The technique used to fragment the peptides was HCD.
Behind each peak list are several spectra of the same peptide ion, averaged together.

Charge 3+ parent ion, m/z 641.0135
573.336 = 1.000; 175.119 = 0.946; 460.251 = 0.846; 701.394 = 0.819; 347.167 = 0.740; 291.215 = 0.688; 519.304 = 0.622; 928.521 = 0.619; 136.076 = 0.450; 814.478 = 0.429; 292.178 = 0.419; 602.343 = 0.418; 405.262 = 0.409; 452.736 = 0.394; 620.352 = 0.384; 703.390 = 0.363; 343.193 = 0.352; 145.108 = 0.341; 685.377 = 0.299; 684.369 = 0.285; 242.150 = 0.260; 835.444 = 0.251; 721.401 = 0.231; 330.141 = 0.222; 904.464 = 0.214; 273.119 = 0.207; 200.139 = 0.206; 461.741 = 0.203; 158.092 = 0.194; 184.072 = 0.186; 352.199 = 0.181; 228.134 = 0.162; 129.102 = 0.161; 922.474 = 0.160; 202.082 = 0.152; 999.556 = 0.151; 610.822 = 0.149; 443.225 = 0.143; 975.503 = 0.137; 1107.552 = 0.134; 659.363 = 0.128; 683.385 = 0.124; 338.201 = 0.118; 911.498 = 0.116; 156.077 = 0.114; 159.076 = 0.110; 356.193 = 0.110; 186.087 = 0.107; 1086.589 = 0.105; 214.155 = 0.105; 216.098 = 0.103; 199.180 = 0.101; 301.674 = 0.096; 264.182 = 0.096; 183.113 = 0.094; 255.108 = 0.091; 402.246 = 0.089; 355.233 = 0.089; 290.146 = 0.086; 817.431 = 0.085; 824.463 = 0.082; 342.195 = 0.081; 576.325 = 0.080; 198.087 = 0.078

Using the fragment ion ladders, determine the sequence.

Taking the precursor at m/z 641.0135 with its charge of 3+, we get a neutral mass of 1920.019 Da.

y ladder as read from the C-terminus, with water plus a proton (19.018) as the base:
y1 175.119: +156.101 = R
y2 290.146: +115.027 = D
y3 347.167: +57.021 = G
y4 460.251: +113.084 = L/I
y5 573.336: +113.085 = L/I
y6 701.394: +128.058 = Q
y7 814.478: +113.084 = L/I
y8 928.521: +114.043 = N
y9 999.556: +71.035 = A
y10 1086.589: +87.033 = S
Going from the last y ion to the whole peptide (MH+): 834.44 = unidentified residues

From a start of one proton (1.007), the b ions read from the N-terminal end:
b1 292.178: +291.171 = F with the terminal +144.10
b2 405.262: +113.084 = L/I
b3 519.304: +114.042 = N
b4 620.352: +101.048 = T
b5 721.401: +101.049 = T
b6 835.444: +114.043 = N
b7 922.474: +87.030 = S
b9 1107.552: +185.078 = a gap, perhaps A + N, or G + Q

The matched sequence, [iTRAQ4plex]-FINTTNSANLQLIGDR, has a theoretical mass of 1920.019 Da. Telling L from I takes more than these masses.

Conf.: confident, 99%
Fragment assignments:
145.108  intact tag
158.092  y(1)-NH3
159.076  internal SA
175.119  y(1)
184.072  internal NS-H2O
186.087  internal AN
198.087  internal NT-H2O
200.139  internal IN-CO
202.082  internal NS
214.155  internal LQ-CO
216.098  internal NT
228.134  internal IN
242.150  internal LQ
264.182  a(1)
273.119  y(2)-NH3
290.146  y(2)
292.178  b(1)
330.141  y(3)-NH3
342.195  y(6)-H2O^2+
347.167  y(3)
355.233  internal LQL
356.193  internal NLQ
405.262  b(2)
443.225  y(4)-NH3
460.251  y(4)
519.304  b(3)
573.336  y(5)
602.343  b(4)-H2O
620.352  b(4)
683.385  y(6)-H2O
684.369  y(6)-NH3
701.394  y(6)
703.390  b(5)-H2O
721.401  b(5)
814.478  y(7)
817.431  b(6)-H2O
835.444  b(6)
904.464  b(7)-H2O
911.498  y(8)-NH3
922.474  b(7)
928.521  y(8)
975.503  b(8)-H2O
999.556  y(9)
1086.589  y(10)
1107.552  b(9)